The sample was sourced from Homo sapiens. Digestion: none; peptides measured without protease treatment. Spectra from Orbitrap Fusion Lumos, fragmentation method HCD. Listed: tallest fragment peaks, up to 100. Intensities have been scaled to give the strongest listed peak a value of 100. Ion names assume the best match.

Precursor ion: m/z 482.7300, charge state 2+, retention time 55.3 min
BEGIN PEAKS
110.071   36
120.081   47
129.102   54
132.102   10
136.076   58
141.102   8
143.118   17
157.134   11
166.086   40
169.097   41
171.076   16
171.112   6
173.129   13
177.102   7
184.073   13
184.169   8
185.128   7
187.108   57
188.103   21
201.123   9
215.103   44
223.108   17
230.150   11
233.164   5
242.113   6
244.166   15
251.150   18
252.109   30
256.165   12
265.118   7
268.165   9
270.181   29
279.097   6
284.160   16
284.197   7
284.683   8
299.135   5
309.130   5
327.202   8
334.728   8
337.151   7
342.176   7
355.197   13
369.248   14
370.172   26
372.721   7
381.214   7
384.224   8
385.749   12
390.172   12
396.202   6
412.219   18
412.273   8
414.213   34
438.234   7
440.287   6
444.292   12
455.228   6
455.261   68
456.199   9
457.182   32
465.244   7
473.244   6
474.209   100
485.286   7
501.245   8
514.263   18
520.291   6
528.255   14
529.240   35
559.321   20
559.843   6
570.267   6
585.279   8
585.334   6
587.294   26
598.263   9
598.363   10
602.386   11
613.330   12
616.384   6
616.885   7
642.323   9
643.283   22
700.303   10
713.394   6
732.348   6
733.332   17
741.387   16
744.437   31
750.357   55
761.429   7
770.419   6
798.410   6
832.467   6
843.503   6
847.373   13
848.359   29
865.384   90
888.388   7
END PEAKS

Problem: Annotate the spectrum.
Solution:
y1 166.086
y2 223.108
y3 337.151
y4 474.209
y5 587.294
y6 750.357
y7 865.384
b2 215.103
y4-18 456.199
y4-17 457.182
y5-17 570.267
y6-17 733.332
y7-18 847.373
y7-17 848.359
b4-18 473.244
a2 187.108
int. HNG 309.130
int. YIH 414.213
int. YIHN 528.255
int. DYIH 529.240
immonium H 110.071
immonium F 120.081
immonium Y 136.076

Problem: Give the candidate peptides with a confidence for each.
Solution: VDYIHNGF
Probability correct: 99%